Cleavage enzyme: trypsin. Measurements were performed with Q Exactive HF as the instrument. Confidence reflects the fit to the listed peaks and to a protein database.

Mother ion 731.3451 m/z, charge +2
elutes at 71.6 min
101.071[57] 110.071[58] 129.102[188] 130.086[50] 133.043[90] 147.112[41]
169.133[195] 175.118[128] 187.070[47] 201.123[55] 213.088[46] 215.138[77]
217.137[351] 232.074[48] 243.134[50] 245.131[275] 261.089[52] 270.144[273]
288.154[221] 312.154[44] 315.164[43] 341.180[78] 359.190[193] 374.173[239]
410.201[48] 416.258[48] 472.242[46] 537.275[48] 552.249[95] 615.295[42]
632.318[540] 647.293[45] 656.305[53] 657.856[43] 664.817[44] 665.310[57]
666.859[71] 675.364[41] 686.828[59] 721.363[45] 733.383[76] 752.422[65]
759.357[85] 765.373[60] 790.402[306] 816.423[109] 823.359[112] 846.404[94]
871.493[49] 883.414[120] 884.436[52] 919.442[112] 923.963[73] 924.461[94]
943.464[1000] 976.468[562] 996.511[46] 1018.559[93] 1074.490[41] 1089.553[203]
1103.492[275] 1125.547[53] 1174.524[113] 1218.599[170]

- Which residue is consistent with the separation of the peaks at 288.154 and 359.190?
  Gap 71.036: alanine (A), residue mass 71.037.

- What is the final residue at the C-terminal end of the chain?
  The residue is arginine (R).

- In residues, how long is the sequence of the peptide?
  13 residues long.

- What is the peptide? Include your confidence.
  SSLAC(cam)PDVPLC(cam)SR (confident)

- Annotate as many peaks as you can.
  133.043 immonium C(cam), 175.118 y1, 270.144 b3-H2O, 288.154 b3, 312.154 internal-PDV, 341.180 b4-H2O, 359.190 b4, 552.249 y9(2+), 615.295 y5-NH3, 632.318 y5, 846.404 y7, 943.464 y8, 1103.492 y9, 1174.524 y10

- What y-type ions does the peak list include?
  y1, y5, y7, y8, y9 and y10.